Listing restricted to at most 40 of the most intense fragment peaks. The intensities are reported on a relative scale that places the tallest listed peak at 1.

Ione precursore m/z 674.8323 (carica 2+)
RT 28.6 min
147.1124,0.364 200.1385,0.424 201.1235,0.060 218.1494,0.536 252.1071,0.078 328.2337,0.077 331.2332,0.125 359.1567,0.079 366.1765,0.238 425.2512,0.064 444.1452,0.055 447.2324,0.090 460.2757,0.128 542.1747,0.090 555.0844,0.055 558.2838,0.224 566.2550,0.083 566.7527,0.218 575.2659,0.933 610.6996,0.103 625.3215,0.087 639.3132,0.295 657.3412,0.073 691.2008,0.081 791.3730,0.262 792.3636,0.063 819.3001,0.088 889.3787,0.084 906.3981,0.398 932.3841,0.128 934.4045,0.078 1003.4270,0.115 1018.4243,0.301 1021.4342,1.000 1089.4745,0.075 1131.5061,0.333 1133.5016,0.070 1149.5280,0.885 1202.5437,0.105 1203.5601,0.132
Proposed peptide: AKKDDTDDEIAK
How sure: 0.99
Calculated mass: 1347.6518 Da; Protein match: Calnexin (Canx, P35565); Location: 89-100; Observed mass: 1347.650 Da; Order not fixed by the main ion series: T6-D8
Peak labels: 147.1124 [y1]; 218.1494 [y2]; 331.2332 [y3]; 460.2757 [y4]; 791.3730 [y7]; 906.3981 [y8]; 1021.4342 [y9]; 1149.5280 [y10]; 575.2659 [y10 2+]; 639.3132 [y11 2+]; 200.1385 [b2]; 328.2337 [b3]; 558.2838 [b5]; 889.3787 [b8]; 1018.4243 [b9]; 1131.5061 [b10]; 566.2550 [b10 2+]; 1202.5437 [b11]; 201.1235 [y2-NH3]; 1003.4270 [y9-H2O]; 566.7527 [y10-NH3 2+]; 425.2512 [b4-H2O]; 359.1567 [internal KDD]

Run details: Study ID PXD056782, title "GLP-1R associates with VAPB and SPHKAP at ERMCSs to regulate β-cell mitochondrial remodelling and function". Sample: Rattus norvegicus. The study asks how the activated GLP-1 receptor in pancreatic beta cells links to mitochondrial remodelling. Anti-FLAG co-immunoprecipitates from rat INS-1 832/3 cells stably expressing SNAP/FLAG-tagged human GLP-1R were analysed by label-free LC-MS/MS to define receptor interactors under vehicle versus brief agonist stimulation. Recorded for this sample: material: beta cell line (insulinoma cells); extract: anti-FLAG co-immunoprecipitate, on-bead tryptic digest. Proteolysis was carried out with trypsin. Fragmentation was carried out by HCD, with Q Exactive as the instrument.